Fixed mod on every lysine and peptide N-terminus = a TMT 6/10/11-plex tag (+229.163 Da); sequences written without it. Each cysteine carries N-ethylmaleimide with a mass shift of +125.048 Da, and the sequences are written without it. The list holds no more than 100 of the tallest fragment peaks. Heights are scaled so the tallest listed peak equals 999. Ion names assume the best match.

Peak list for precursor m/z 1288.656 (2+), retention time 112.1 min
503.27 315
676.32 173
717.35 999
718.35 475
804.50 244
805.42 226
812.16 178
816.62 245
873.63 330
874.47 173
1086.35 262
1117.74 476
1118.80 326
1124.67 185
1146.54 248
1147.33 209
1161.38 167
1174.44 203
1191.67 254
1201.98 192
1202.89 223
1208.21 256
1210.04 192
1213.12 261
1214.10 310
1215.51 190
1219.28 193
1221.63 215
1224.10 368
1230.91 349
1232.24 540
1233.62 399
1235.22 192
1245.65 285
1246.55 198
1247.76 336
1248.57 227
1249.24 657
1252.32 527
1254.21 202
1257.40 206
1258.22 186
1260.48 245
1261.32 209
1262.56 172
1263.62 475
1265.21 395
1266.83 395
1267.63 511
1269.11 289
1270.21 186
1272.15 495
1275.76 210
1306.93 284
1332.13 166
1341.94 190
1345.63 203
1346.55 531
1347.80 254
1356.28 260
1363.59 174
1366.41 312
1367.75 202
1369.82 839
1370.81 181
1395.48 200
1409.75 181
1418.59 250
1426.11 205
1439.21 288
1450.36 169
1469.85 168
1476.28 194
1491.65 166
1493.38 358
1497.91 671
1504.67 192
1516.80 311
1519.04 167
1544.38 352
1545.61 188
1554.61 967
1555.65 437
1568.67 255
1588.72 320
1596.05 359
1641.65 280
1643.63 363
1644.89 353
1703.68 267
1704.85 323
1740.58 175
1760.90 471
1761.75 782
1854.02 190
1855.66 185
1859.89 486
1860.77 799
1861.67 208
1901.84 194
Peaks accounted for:
676.32	y5
1346.55	y11
1703.68	y14
1760.90	y15
1859.89	y16
503.27	b3
717.35	b5
816.62	b6
873.63	b7
1117.74	b9
1215.51	y10-NH3
718.35	b5 isotope
874.47	b7 isotope
1118.80	b9 isotope
1704.85	y14 isotope
Peptide candidates:
- GTDVDVGPFLNSLVQEGEWER: secure, 99%
PTMs: only the fixed ones | Chemical formula: C111[13C]4H175N28[15N]O38 | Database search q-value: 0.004 | Protein: GATOR2 complex protein MIOS (Mios, Q8VE19) | Position in protein: 503-523 | Order taken from the database: G1-D3, V4-D5, P8-F9, N11-E16, G17-R21

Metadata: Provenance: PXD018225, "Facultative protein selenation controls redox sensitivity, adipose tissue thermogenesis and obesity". Species sampled: Mus musculus. Proteolysis was carried out with trypsin. For these measurements the instrument was LTQ Orbitrap Velos and fragmentation was done by CID. The fragment scans are low resolution (about ±0.5 m/z).